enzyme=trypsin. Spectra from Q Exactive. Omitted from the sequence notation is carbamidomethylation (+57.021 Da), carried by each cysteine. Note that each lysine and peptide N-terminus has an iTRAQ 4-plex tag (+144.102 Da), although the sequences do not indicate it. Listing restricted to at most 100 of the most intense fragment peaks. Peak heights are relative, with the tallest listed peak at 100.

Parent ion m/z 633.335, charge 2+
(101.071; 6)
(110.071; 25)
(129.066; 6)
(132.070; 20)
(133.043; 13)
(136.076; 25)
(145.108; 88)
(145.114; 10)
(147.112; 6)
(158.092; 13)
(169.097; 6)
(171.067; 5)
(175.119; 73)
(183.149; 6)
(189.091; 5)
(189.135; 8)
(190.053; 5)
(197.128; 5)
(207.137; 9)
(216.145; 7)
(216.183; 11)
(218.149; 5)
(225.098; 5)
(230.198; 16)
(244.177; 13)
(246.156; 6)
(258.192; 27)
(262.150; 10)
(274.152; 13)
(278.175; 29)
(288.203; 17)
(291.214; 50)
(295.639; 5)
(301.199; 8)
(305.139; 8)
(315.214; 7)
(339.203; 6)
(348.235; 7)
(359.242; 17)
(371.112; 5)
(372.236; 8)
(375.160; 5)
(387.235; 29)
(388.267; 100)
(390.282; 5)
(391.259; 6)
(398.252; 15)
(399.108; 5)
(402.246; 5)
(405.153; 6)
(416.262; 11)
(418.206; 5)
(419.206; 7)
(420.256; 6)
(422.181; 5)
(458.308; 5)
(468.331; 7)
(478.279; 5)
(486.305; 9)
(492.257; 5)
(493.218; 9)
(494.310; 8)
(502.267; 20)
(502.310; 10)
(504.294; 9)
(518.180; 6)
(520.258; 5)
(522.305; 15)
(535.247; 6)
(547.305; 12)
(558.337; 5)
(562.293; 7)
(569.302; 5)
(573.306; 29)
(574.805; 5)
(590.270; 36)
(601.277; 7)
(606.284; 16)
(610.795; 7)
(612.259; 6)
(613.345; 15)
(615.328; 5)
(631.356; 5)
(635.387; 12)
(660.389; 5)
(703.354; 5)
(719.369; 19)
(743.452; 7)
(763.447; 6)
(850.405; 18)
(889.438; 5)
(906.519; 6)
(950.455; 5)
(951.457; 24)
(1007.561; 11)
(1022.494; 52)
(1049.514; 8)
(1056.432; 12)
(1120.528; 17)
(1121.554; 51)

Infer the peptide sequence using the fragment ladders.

In neutral form, the 2+ precursor at m/z 633.335 has a mass of 1264.655 Da.

Take water plus a proton (19.018) as the start and read the y series from the C-terminus:
y1 175.119: +156.101 = R
y? 535.247: +360.128 = residues left unassigned
y? 606.284: +71.037 = A
y? 719.369: +113.085 = L/I
y? 850.405: +131.036 = M
y? 951.457: +101.052 = T
y? 1022.494: +71.037 = A
Taking the last y ion from MH+ leaves 243.17 = V with the terminal +144.10

b-ion series, N-terminus onward, starting at 1.007 (a proton):
b1 244.177: +243.170 = V with the terminal +144.10
b2 315.214: +71.037 = A
b3 416.262: +101.048 = T
b4 547.305: +131.043 = M
b5 660.389: +113.084 = L/I

So far the sequence reads VATMLA[360.128 Da]R, with masses in place of the unread parts. Any L could be I.

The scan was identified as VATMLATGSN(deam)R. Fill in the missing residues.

360.128 = TGSN(deam) (calculated 360.128)
Its calculated mass is 1264.657 Da, and the precursor gives 1264.655.

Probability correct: 0.98
Identified fragments: {"145.108": "tag ion", "158.092": "y1-NH3", "175.119": "y1", "216.183": "a1", "244.177": "b1", "315.214": "b2", "388.267": "a3", "398.252": "b3-H2O", "416.262": "b3", "535.247": "y5", "547.305": "b4", "606.284": "y6", "660.389": "b5", "719.369": "y7", "850.405": "y8", "951.457": "y9", "1022.494": "y10"}